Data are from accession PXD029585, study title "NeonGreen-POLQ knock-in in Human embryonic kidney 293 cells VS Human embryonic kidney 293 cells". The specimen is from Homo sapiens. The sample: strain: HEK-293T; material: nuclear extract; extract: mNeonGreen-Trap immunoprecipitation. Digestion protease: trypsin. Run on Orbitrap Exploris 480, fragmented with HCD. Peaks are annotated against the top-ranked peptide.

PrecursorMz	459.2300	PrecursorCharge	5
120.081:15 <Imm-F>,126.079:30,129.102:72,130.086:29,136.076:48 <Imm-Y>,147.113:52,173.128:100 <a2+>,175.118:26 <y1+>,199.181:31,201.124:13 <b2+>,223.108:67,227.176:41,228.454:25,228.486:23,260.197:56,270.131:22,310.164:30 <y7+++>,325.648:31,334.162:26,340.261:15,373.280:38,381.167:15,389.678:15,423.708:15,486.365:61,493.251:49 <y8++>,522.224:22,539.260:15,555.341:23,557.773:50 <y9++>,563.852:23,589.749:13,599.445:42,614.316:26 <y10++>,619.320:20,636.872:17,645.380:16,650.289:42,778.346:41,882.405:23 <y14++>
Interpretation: SILSKYDEELEGERPHSFR - 0.90
Modifications: none | Chemical formula: C100H154N28O34 | Calculated mass: 2291.1182 Da | Matched intensity: 29% | Protein match: U4/U6.U5 tri-snRNP-associated protein 1 (SART1, O43290) | Position in protein: 332-350 | Organism: Homo sapiens | Measured neutral mass: 2291.114 Da
Probable co-eluting peptide: SYRDQQLLLLK, 3+, precursor 459.60. Ions: 147.113 -> y1+ | 260.197 -> y2+ | 373.280 -> y3+ | 486.365 -> y4+ | 650.289 -> b5+ | 778.346 -> b6+